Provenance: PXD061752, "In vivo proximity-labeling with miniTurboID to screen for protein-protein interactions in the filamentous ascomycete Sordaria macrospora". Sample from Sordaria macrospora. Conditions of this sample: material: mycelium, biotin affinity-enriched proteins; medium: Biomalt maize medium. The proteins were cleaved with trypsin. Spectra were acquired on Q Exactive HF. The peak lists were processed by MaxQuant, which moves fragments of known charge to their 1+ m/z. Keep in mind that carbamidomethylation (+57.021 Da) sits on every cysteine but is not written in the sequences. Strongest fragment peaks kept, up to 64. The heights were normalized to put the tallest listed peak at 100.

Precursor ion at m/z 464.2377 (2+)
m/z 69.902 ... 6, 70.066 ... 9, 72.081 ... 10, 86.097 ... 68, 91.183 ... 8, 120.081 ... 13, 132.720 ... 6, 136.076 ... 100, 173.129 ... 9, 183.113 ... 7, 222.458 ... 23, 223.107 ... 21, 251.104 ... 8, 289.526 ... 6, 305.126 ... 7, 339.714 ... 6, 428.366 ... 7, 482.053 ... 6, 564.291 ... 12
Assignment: YSINFQR - 0.80
Precursor neutral mass: 926.461 Da
Fragment assignments: 564.291 is y4, 251.104 is b2 +YS, 223.107 is a2, 86.097 is Imm-L/I, 120.081 is Imm-F, 136.076 is Imm-Y